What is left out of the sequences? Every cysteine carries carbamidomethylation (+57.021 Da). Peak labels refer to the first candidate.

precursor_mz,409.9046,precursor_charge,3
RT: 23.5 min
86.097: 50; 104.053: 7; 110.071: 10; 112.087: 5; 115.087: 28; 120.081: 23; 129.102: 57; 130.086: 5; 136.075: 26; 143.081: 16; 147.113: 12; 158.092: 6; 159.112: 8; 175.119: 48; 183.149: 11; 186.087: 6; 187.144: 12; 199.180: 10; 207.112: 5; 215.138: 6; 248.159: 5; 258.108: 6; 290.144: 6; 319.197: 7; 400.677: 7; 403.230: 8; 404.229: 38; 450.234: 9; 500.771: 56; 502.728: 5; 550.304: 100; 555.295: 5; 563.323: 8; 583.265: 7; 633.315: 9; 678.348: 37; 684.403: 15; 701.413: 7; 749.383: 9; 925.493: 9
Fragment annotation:
y1 +R: 175.119
y2 +D: 290.144
y3 +L: 403.230
y6 +PAI: 684.403
y8(2+) +CR: 500.771
y9(2+) +V: 550.304
y1-NH3: 158.092
prec-NH3(3+): 404.229
imm. L/I: 86.097
imm. R-NH3: 112.087
Proposed peptides:
#1 KVCRPAILDR, probability 99%
Mods: only the fixed ones
Matched intensity: 47%
Bond coverage: 6 of 9
Precursor neutral mass: 1226.692 Da
Stretches of unproven order: C3-R4, P5-I7
Probable second peptide in the scan: AADLMATK (2+), giving b2 143.081, y1 147.113, y2 248.159, b3 258.108, y3 319.197, y5 563.323, y6 678.348, y7 749.383

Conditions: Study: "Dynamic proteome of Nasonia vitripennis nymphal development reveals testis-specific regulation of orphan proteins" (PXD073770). Species sampled: Nasonia vitripennis. Proteolytic enzyme: trypsin. The instrument in this experiment was Q Exactive HF.